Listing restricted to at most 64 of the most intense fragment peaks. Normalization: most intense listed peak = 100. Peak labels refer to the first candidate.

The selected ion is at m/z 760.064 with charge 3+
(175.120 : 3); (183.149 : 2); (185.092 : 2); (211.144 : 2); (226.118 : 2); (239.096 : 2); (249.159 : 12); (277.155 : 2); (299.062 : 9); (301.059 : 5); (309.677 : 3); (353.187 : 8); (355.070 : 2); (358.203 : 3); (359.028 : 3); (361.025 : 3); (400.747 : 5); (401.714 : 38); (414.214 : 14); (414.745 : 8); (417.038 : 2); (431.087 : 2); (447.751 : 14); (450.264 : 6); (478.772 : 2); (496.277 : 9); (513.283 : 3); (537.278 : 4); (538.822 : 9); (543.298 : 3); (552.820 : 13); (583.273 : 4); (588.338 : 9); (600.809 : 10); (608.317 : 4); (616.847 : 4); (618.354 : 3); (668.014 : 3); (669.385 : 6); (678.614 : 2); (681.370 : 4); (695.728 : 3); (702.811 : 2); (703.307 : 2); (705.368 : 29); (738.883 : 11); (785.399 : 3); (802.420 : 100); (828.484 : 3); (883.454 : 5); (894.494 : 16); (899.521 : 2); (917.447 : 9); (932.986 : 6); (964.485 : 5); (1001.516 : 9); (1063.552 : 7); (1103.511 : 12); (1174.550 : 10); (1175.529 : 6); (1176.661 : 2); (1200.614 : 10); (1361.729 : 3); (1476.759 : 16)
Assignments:
ion	m/z
y7	802.420
y7++	401.714
y6	705.368
b13	1476.759
b7	894.494
b3	414.214
b7++	447.751
b9++	552.820
a2	249.159
y10	1103.511
b13++	738.883
y11	1174.550
b10++	588.338
y18++	1001.516
y8	917.447
b8++	496.277
y6++	353.187
y17++	932.986
b5	669.385
y16++	883.454
y4	537.278
internal PLAGED	583.273
b11++	616.847
y5	608.317
b12++	681.370
b12	1361.729
y7-NH3	785.399
b4	513.283
y18+++	668.014
y1	175.120
b2	277.155
internal PL-CO	183.149
internal PQ	226.118
internal PL	211.144
Matches:
- YLHVRPQPLAGEDPPAYQAR [confident]
Modifications: none
Monoisotopic mass: 2277.1654 Da
Bond coverage: 15 of 19
Protein match: E3 ubiquitin-protein ligase RNF31 (RNF31, Q96EP0)
Position in protein: 1033-1052

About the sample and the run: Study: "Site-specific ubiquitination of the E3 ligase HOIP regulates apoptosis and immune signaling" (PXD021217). Sampled organism(s): Homo sapiens. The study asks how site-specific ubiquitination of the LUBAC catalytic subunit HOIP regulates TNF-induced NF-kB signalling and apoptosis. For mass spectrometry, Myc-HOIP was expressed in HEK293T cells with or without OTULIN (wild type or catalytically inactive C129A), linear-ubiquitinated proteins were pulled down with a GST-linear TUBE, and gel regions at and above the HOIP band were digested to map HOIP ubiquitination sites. Enzyme used for proteolysis: trypsin. These are HCD spectra acquired on Q Exactive.